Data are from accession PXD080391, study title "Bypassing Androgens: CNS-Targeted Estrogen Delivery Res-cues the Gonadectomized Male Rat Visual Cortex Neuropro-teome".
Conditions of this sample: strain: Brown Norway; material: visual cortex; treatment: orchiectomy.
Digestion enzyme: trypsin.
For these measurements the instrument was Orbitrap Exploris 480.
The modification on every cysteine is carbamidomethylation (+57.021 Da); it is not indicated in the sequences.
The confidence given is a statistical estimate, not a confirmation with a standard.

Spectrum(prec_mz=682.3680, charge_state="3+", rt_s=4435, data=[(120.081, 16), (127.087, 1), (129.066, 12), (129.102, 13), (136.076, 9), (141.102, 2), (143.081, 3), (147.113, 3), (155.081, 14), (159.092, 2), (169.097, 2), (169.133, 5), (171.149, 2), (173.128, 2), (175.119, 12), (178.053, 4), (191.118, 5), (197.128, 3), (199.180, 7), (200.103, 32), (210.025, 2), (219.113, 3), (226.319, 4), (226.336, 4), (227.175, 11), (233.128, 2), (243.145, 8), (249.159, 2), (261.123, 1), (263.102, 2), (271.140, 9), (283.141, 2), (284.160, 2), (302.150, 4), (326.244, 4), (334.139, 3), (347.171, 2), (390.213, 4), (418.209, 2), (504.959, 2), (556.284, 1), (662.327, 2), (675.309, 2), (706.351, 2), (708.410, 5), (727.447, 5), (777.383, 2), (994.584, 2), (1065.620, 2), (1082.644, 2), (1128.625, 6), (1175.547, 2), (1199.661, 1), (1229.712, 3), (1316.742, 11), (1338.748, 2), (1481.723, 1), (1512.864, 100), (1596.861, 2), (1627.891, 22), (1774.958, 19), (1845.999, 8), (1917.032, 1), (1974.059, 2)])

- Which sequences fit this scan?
  AGAAFDPVSFAQRPQTLLR
Confidence: 99%

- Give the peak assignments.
  120.081: imm(F); 129.066: b2; 143.081: int(AA); 169.133: int(PV-CO); 175.119: y1; 191.118: int(AF-CO); 197.128: int(PV); 199.180: int(LL-CO); 200.103: b3; 219.113: int(AF); 227.175: int(LL); 243.145: a4; 263.102: int(FD); 271.140: b4; 284.160: int(PVS); 334.139: int(AFD); 347.171: int(FAQ); 390.213: a5; 418.209: b5; 708.410: y12 2+; 727.447: y6; 994.584: y8-NH3; 1065.620: y9-NH3; 1082.644: y9; 1229.712: y10; 1316.742: y11; 1512.864: y13; 1627.891: y14; 1774.958: y15; 1845.999: y16; 1917.032: y17; 1974.059: y18

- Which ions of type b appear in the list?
  b2, b3, b4 and b5.